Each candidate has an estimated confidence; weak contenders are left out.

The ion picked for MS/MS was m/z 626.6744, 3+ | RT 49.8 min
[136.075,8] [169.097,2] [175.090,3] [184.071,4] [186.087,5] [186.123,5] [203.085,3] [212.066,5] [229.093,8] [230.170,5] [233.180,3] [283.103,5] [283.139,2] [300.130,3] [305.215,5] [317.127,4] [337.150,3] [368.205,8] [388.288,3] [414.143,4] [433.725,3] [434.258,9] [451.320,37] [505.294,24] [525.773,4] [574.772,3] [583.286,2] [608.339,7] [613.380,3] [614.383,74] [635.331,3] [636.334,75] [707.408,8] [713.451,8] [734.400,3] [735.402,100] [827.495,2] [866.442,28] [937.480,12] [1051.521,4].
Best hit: (tmtpro)-EAMVMANNVYK(tmtpro) - 0.99
Mods: a TMTpro tag on the N-terminus and a TMTpro tag on K11
Calculated monoisotopic mass: 1877.0036 Da
Precursor mass error: -1.2 ppm
Matched intensity: 86%
Cleavages seen: 10 of 10
Organism: Homo sapiens
Precursor neutral mass: 1877.001 Da
Fragment annotation: 735.402 = b4, 636.334 = b3, 614.383 = y2, 451.320 = y1, 866.442 = b5, 505.294 = b2, 937.480 = b6, 434.258 = b1, 136.075 = immonium Y, 713.451 = y3, 707.408 = a4, 229.093 = int. NN, 608.339 = a3, 186.087 = int. AN, 305.215 = cleaved tag, 1051.521 = b7, 317.127 = int. MAN, 175.090 = int. AM-CO, 203.085 = int. AM, 300.130 = int. ANN, 827.495 = y4

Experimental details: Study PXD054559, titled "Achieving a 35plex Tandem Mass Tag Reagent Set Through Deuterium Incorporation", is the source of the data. Sample from Homo sapiens. Conditions of this sample: material: cells. The digest was prepared with trypsin. Acquired with HCD fragmentation.